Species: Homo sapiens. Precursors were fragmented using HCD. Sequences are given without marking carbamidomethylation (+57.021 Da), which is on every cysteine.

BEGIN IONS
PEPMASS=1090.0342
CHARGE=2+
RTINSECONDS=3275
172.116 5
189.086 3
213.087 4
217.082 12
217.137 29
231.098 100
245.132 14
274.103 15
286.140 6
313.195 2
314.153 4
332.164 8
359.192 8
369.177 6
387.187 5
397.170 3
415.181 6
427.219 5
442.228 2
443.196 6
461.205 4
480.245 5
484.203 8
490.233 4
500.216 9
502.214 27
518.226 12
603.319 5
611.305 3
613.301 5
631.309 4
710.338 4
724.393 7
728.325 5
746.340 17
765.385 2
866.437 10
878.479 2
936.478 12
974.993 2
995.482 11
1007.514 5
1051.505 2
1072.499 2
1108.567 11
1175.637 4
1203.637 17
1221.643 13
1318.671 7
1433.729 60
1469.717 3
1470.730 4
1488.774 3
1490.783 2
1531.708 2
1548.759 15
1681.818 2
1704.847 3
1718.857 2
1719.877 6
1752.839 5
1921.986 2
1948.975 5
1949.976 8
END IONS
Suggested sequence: MISEGLDPDLLERPDAPVPD - 99%
Chemical formula: C94H151N23O34S; Theoretical neutral mass: 2178.0515 Da; Intensity explained: 80%; Neutral mass: 2178.054 Da; Order not shown by the fragments: M1-I2, P8-D9, P14-D15, P17-V18, P19-D20
Assigned peaks: 231.098 y2; 1433.729 y13; 217.137 a2; 1203.637 y11-18; 746.340 b7; 1548.759 y14; 274.103 internal SEG; 245.132 b2; 1221.643 y11; 217.082 internal SE; 518.226 b5; 1108.567 y10; 995.482 y9; 866.437 y8; 500.216 b5-18; 332.164 b3; 1949.976 b18 isotope; 1318.671 y12-18; 415.181 internal EGLD; 286.140 internal GLD; 443.196 b4-18; 480.245 y5-18; 603.319 a6; 387.187 internal ISEG; 1948.975 b18; 427.219 y4; 1752.839 b16; 728.325 b7-18; 613.301 b6-18; 631.309 b6; 314.153 b3-18; 213.087 y2-18; 461.205 b4; 1470.730 b13 isotope; 490.233 a5; 710.338 y7; 1469.717 b13; 189.086 internal SE-28; 974.993 b18(2+); 1718.857 y16; 1681.818 b15; 1531.708 y14-17